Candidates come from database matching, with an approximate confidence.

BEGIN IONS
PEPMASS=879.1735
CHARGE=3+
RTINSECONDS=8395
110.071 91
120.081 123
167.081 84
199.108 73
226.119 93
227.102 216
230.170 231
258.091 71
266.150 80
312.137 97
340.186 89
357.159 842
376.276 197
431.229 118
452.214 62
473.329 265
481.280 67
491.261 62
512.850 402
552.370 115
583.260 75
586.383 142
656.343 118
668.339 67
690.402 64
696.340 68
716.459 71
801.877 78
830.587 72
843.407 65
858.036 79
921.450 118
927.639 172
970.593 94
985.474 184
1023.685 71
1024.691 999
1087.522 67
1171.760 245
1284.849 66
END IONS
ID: C[Carbamidomethyl]PVPEIPGAPSVFIFPPK[TMT6plex]PK[TMT6plex], very high, 99%
Mass error: -1.0 ppm
Bond coverage: 13 of 19
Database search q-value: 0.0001
Measured neutral mass: 2634.499 Da
Assignments:
376.276 → y1 +K[TMT6plex]
473.329 → y2 +P
830.587 → y3 +K[TMT6plex]
927.639 → y4 +P
1024.691 → y5 +P
512.850 → y5^2+
1171.760 → y6 +F
586.383 → y6^2+
1284.849 → y7 +I
716.459 → y8^2+ +F
858.036 → y11^2+ +PSV
970.593 → y14^2+ +PGA
258.091 → b2 +C[Carbamidomethyl]P
357.159 → b3 +V
583.260 → b5 +PE
696.340 → b6 +I
921.450 → b9 +PGA
1087.522 → b11-H2O
668.339 → a6
199.108 → int. PE-CO
226.119 → int. PGA
227.102 → int. PE
340.186 → int. PEI
431.229 → int. PSVF
552.370 → int. PPK[TMT6plex]
120.081 → imm. F
230.170 → tag ion

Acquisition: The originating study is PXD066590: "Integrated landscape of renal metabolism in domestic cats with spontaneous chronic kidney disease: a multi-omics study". Sample origin: Felis catus. Sample conditions: material: kidney medulla. enzyme=trypsin. Mass spectrometer used: Orbitrap Fusion Lumos.